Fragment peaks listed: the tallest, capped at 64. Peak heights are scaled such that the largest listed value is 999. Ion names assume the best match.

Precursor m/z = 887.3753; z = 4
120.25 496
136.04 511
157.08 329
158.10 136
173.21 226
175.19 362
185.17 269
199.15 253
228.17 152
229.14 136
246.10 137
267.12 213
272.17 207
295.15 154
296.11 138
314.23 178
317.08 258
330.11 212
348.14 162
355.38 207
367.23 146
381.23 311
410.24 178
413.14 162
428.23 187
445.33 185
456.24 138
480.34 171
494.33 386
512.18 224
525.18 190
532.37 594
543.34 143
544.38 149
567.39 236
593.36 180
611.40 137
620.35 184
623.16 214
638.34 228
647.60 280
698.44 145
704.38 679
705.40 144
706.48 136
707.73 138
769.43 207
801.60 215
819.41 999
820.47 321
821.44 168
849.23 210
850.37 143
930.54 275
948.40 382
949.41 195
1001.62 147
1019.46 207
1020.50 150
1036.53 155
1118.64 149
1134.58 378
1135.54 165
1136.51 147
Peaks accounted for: 175.19 (y1 +R), 246.10 (y2 +A), 445.33 (y4 +QA), 532.37 (y5 +S), 704.38 (y7 +GD), 819.41 (y8 +D), 410.24 (y8 2+), 948.40 (y9 +E), 1019.46 (y10 +A), 1134.58 (y11 +D), 185.17 (b2 +AL), 355.38 (b4 +LG), 456.24 (b5 +T), 543.34 (b6 +S), 769.43 (b8 +LL), 228.17 (y2-H2O), 428.23 (y4-NH3), 157.08 (y1-H2O or a2), 120.25 (Imm-F), 705.40 (y7 M+1), 820.47 (y8 M+1), 949.41 (y9 M+1), 1020.50 (y10 M+1), 1135.54 (y11 M+1)
Best candidate: ALLGTSLLLDGVES(ph)ES(ph)DEEFFDAEDGDSQAAR, probability 0.75; else ALLGTS(ph)LLLDGVES(ph)ESDEEFFDAEDGDSQAAR, probability 0.10; else ALLGTS(ph)LLLDGVESES(ph)DEEFFDAEDGDSQAAR, probability 0.10
Localization is not certain.
Source protein: Intermembrane lipid transfer protein VPS13C (Vps13c, Q8BX70); Taxon: Mus musculus

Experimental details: The material is from Mus musculus. The peptides were measured on Orbitrap Fusion Lumos. MS2 resolution: low (0.5 m/z tolerance).